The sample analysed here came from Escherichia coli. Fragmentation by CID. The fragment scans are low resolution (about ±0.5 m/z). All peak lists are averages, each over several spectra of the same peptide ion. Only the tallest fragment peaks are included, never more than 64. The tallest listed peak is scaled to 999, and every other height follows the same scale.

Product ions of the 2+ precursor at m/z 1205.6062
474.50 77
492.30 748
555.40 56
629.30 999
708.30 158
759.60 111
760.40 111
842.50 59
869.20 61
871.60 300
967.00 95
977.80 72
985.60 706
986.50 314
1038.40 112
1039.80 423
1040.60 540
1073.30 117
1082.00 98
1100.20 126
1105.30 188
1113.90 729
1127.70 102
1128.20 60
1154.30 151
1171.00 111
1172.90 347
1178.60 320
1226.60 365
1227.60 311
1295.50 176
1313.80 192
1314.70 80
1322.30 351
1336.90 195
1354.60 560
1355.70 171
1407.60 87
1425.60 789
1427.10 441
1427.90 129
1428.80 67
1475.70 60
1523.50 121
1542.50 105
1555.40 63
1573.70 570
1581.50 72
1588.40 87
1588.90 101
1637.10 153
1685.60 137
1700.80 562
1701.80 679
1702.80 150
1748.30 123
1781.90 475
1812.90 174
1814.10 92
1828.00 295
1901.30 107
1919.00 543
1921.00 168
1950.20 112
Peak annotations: y4 at 492.30; y5 at 629.30; y7 at 871.60; y10 at 1226.60; y11 at 1354.60; y12 at 1425.60; y14 at 1700.80; y18^2+ at 1113.90; b15 at 1781.90; b16 at 1919.00; b9-18 at 1038.40; b11-17 at 1295.50; y8 or b8 at 985.60; b12-18 or y12-18 at 1407.60; y10 13C at 1227.60; y11 13C at 1355.70; y14 13C at 1701.80
Best hit: SPFIHQQFAQQLNIEHPYGR
ID confidence: confident, 99%
Alternatives: none close
PTMs: none | Chemical formula: C110H160N32O30 | Explained intensity: 51% | Bonds covered: 8 of 19 | Protein's organism: Escherichia coli | Residues the ladder does not order: S1-P2, F3-Q6, Q7-F8, Q11-N13, I14-E15, P17-R20